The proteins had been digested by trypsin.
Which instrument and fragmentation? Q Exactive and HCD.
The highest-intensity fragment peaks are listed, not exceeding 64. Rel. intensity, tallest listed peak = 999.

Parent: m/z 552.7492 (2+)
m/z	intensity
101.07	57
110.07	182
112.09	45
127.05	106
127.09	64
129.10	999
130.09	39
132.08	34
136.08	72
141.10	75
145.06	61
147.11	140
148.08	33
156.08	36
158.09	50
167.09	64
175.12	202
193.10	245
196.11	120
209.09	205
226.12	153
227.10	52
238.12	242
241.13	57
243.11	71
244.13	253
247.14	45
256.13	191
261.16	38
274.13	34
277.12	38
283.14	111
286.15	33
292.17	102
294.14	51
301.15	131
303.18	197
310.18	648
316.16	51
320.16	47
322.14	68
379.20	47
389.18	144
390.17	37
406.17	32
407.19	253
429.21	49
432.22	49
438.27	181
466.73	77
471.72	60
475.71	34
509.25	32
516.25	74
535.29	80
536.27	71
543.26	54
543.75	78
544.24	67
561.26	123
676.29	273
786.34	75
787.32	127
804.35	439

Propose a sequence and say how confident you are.
(+57.02)-DKQDEEQR, good, 90%

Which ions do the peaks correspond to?
804.35 y6 | 676.29 y5 | 175.12 y1 | 303.18 y2 | 301.15 b2 | 787.32 y6-NH3 | 561.26 y4 | 283.14 b2-H2O | 543.75 p-H2O²⁺ | 466.73 y7²⁺ | 786.34 y6-H2O | 544.24 b4 | 145.06 a1 | 101.07 Q immonium | 543.26 y4-H2O | 158.09 y1-NH3 | 432.22 y3 | 429.21 b3 | 112.09 R-NH3 immonium | 286.15 y2-NH3

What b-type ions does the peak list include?
b2, b3 and b4.

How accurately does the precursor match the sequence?
Compared with the calculated m/z (552.7494), the error amounts to -0.4 ppm.

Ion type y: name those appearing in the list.
y1, y2, y3, y4, y5, y6 and y7.